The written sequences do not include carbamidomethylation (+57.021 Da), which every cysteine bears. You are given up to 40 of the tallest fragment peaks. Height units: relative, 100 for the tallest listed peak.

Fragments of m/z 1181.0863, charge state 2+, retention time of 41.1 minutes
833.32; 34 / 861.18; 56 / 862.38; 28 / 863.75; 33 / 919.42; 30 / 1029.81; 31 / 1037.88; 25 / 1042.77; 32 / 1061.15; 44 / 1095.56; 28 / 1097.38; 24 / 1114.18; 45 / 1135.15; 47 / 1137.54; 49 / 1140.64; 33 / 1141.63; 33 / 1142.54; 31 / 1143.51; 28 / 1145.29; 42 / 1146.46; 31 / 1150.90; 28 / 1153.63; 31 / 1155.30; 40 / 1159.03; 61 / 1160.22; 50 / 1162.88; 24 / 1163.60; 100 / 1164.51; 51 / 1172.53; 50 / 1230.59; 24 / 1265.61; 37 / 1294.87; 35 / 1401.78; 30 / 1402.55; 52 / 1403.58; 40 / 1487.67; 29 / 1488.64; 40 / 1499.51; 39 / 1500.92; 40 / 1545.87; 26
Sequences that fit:
- LGQYRNEVHTMLGQSTEEIR, probability 0.90
Elemental formula: C99H161N31O34S | Backbone bonds with an ion: 6 of 19 | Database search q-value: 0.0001
Peaks accounted for: 861.18 is b7; 919.42 is y8; 1097.38 is b9; 1163.60 is y10; 1164.51 is y10 M+1; 1401.78 is y12; 1499.51 is b13; 1500.92 is y13

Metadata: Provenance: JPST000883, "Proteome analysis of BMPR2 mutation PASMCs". The sample is from Mus musculus. Sample conditions: material: pulmonary artery smooth muscle cells; genotype: BMPR2 mutant, PERK conditional knockout; treatment: hypoxia. Protease used: trypsin. MS instrument: Orbitrap Fusion ETD. Fragments were measured at unit resolution, so match them within 0.5 m/z.